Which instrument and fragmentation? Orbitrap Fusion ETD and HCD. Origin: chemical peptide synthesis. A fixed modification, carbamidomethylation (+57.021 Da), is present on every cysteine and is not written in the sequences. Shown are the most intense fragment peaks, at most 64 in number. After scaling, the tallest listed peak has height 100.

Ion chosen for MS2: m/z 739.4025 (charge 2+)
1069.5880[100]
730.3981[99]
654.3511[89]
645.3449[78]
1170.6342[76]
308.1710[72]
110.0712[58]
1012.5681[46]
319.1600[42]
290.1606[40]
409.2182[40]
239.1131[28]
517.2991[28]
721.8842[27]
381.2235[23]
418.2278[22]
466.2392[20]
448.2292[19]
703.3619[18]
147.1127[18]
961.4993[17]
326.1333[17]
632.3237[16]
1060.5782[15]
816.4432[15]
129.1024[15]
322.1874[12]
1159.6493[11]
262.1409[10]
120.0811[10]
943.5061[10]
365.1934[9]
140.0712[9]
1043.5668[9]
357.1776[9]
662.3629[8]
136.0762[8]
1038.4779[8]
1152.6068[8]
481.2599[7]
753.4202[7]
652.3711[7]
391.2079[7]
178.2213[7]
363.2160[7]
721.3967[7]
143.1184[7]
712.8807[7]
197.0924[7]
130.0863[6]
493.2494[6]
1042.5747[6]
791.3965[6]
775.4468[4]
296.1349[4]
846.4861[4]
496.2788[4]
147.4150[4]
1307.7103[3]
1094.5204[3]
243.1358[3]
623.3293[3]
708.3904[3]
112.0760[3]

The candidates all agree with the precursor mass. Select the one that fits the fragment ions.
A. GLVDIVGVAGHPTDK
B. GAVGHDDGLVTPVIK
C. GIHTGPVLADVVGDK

C; GIHTGPVLADVVGDK. b and y ions matched to peaks: 4 for A, 1 for B and 23 for C.

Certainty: 0.99
Fragment matches: 147.1127 is y1; 262.1409 is y2; 319.1600 is y3; 418.2278 is y4; 517.2991 is y5; 632.3237 is y6; 703.3619 is y7; 816.4432 is y8; 1012.5681 is y10; 1069.5880 is y11; 1170.6342 is y12; 1307.7103 is y13; 654.3511 is y13^2; 308.1710 is b3; 409.2182 is b4; 466.2392 is b5; 662.3629 is b7; 775.4468 is b8; 846.4861 is b9; 961.4993 is b10; 481.2599 is b10^2; 1060.5782 is b11; 1159.6493 is b12; 129.1024 is y1-H2O; 130.0863 is y1-NH3; 645.3449 is y13-H2O^2; 290.1606 is b3-H2O; 391.2079 is b4-H2O; 448.2292 is b5-H2O; 943.5061 is b10-H2O; 1042.5747 is b11-H2O; 143.1184 is a2; 381.2235 is a4; 730.3981 is parent-H2O^2; 239.1131 is int(HT); 296.1349 is int(HTG); 496.2788 is int(PVLAD); 110.0712 is immonium H